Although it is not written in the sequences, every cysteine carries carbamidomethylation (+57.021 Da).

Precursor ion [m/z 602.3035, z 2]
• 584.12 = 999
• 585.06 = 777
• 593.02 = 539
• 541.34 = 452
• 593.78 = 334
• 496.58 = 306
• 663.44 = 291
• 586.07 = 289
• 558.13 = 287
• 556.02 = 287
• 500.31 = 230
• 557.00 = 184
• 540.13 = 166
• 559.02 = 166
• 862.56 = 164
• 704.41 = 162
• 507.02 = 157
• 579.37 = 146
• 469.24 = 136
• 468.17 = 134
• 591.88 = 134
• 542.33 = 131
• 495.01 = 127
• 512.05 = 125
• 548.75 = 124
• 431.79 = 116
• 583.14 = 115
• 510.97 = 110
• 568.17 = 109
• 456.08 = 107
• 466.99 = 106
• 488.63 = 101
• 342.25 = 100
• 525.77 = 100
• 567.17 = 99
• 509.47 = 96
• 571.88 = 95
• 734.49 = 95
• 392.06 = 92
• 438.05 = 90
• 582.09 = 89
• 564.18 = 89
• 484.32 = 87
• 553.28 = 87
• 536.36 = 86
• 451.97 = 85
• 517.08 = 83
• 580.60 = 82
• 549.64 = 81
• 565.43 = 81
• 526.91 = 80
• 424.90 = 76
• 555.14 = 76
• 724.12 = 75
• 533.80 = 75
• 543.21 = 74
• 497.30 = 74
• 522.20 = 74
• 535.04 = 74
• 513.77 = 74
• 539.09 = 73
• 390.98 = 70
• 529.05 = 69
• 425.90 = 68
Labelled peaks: p-H2O++ (593.02), b5 (541.34), y5 (663.44), y4 (500.31), y7 (862.56), b6 (704.41), b5 M+1 (542.33), y7++ (431.79), b3 (342.25), y6 (734.49)
Match: (fo)-DVVQAYPEVR
Certainty: very low
Runners-up: n/a
Measured neutral mass: 1202.592 Da

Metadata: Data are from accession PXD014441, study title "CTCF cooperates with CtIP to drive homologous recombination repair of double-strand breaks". In terms of species, the sample is from Homo sapiens. Sample details: strain: HEK293T; material: cells; genotype: transient expression of SFB-tagged CTCF; treatment: untreated; dose: 0 Gy; extract: SFB tandem affinity pull-down (streptavidin, S-protein), in-gel trypsin digest. The protease here was trypsin. How were the spectra acquired? On Orbitrap Fusion Lumos, using CID. The fragment scans are low resolution (about ±0.5 m/z).